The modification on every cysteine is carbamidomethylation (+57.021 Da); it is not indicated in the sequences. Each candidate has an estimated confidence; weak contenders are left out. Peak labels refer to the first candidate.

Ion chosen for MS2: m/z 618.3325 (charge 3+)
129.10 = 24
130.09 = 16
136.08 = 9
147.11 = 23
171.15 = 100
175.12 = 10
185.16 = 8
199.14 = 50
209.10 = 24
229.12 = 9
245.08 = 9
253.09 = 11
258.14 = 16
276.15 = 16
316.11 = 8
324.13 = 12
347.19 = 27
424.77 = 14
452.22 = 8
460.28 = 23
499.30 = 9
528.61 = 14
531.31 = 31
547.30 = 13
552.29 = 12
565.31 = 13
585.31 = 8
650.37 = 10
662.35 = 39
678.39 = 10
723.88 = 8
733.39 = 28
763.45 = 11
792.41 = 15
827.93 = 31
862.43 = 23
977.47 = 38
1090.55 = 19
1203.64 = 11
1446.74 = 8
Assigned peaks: 147.11 = y1 +K, 276.15 = y2 +E, 347.19 = y3 +A, 460.28 = y4 +L, 531.31 = y5 +A, 662.35 = y6 +M, 733.39 = y7 +A, 862.43 = y8 +E, 977.47 = y9 +D, 1090.55 = y10 +L, 1203.64 = y11 +L, 1446.74 = y13 +DK, 723.88 = y13++, 792.41 = y14++ +H, 528.61 = y14+++, 827.93 = y15++ +A, 585.31 = y16+++ +V, 199.14 = b2 +VV, 650.37 = b6, 763.45 = b7 +L, 129.10 = y1-H2O, 130.09 = y1-NH3, 258.14 = y2-H2O, 552.29 = b10-NH3++, 171.15 = a2, 209.10 = int(AH), 229.12 = int(LD), 245.08 = int(DE), 253.09 = int(HD), 316.11 = int(DEA), 324.13 = int(AHD), 452.22 = int(AHDK)
Peptide: VVAHDKLLDEAMALAEK, confident, 99%
Chemical formula: C81H137N21O26S; Mass error: -0.4 ppm; Backbone bonds with an ion: 15 of 16; Taxon: Frankia alni; Neutral mass: 1851.976 Da; Order taken from the database: D5-K6

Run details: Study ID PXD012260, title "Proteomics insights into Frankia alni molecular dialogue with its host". The sample was sourced from Frankia alni ACN14a. The sample: strain: ACN14a. Digestion was done with trypsin. Analysis was carried out on Q Exactive.